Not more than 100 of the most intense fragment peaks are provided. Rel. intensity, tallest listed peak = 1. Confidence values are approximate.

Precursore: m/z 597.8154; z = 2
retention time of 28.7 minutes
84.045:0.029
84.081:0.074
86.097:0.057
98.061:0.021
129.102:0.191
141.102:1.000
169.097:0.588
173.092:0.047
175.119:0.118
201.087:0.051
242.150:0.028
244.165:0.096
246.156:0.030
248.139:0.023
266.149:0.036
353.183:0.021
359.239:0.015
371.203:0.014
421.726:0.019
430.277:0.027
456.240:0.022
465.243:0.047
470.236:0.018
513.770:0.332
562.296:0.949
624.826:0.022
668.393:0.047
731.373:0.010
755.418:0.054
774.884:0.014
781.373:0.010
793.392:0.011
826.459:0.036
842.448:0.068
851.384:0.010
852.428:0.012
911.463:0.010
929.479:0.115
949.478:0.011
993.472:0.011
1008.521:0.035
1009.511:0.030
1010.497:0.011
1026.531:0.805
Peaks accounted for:
y1 +R	175.119
y2 +A	246.156
y3 +I	359.239
y4 +A	430.277
y7 +SHT	755.418
y8 +S	842.448
y8(2+)	421.726
y9 +S	929.479
y9(2+)	465.243
y10 +P	1026.531
y10(2+)	513.770
y11(2+) +P	562.296
b2 +AP	169.097
b3 +P	266.149
b4 +S	353.183
b10	949.478
y9-H2O	911.463
y9-H2O(2+)	456.240
y10-H2O	1008.521
y10-NH3	1009.511
b3-H2O	248.139
a2	141.102
internal TA	173.092
immonium L/I	86.097
Assignment: APPSSSHTAIAR
Estimated probability: 99%
Modified residues: none; Calculated mass: 1193.6153 Da; Explained intensity: 86%; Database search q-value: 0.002; Protein: Nuclear receptor corepressor 2 (Ncor2, Q9WU42); Position in protein: 1940-1951; Neutral mass: 1193.616 Da; Order not fixed by the main ion series: S6-T8

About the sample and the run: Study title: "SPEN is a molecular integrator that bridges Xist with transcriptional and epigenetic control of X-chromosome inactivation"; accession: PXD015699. This one is from Mus musculus. Sample conditions: material: nuclear extract; extract: GFP-trap immunoprecipitate. The enzyme used for digestion was trypsin. MS2 spectra: HCD, acquired on Q Exactive HF-X.